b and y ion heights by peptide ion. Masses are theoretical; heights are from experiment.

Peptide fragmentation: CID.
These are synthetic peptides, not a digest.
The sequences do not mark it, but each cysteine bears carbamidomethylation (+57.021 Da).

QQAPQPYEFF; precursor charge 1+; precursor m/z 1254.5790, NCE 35
1126.520 <10> = y_9
1089.500 <310> = b_9
998.462 <370> = y_8
942.432 <110> = b_8
927.425 <999> = y_7
813.389 <40> = b_7
702.313 <519> = y_5
553.273 <50> = b_5
425.214 <20> = b_4

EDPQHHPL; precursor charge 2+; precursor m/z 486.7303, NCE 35
744.306 <70> = b_6
728.384 <60> = y_6
607.247 <10> = b_5
503.272 <40> = y_4
422.209 <120> = y_7^2
421.183 <90> = b_7^2
366.214 <50> = y_3
364.696 <999> = y_6^2
245.077 <10> = b_2
229.155 <190> = y_2

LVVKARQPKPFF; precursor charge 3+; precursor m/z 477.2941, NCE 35
658.896 <220> = y_11^2
635.355 <20> = y_5
632.898 <230> = b_11^2
609.361 <999> = y_10^2
559.364 <190> = b_10^2
538.302 <10> = y_4
511.360 <70> = b_5
495.780 <120> = y_8^2
460.261 <40> = y_7^2
446.790 <20> = b_8^2
440.323 <140> = b_4
410.207 <70> = y_3
398.264 <30> = b_7^2
334.234 <30> = b_6^2
313.155 <20> = y_2
312.228 <20> = b_3
213.160 <90> = b_2
166.086 <60> = y_1